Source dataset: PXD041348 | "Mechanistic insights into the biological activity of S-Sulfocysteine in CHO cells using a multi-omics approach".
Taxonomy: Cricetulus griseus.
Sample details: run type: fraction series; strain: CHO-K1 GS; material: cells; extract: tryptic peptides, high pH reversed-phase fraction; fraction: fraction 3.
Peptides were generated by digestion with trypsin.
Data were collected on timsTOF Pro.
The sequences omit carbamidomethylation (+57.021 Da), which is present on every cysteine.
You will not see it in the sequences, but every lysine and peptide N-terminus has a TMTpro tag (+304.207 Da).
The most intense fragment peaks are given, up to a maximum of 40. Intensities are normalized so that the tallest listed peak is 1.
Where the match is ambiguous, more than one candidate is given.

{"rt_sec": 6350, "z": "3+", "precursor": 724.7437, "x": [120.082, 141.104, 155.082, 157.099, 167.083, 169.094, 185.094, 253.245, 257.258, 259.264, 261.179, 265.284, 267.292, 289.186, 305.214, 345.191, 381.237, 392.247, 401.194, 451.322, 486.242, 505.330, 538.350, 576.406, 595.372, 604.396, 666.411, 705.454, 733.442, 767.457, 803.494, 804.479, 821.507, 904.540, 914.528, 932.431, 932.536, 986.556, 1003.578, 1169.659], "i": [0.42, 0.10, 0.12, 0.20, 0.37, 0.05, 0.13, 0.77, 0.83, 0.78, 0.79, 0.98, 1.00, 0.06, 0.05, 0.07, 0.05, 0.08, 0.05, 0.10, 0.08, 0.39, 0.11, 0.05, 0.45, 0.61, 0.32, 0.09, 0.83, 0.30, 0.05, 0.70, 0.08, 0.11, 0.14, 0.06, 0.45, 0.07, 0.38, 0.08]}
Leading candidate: SIVEAQAPSAFTAGSK (99%)
Modified residues: only the fixed ones; Formula: C84[13C]14H160N20[15N]4O30; Calculated mass: 2171.2083 Da; Bonds covered: 13 of 15; Neutral mass: 2171.209 Da; Residues whose order the peaks leave open: P8-A10
Peak assignments: 120.082 [immonium F] | 157.099 [internal PS-CO] | 167.083 [internal PS-H2O] | 185.094 [internal PS] | 289.186 [y3-H2O++] | 305.214 [cleaved tag] | 392.247 [b1+] | 451.322 [y1+] | 505.330 [b2+] | 538.350 [y2+] | 576.406 [a3+] | 595.372 [y3+] | 604.396 [b3+] | 666.411 [y4+] | 733.442 [b4+] | 767.457 [y5+] | 804.479 [b5+] | 904.540 [a6+] | 914.528 [y6+] | 932.536 [b6+] | 986.556 [b7-NH3+] | 1003.578 [b7+] | 1169.659 [y9+]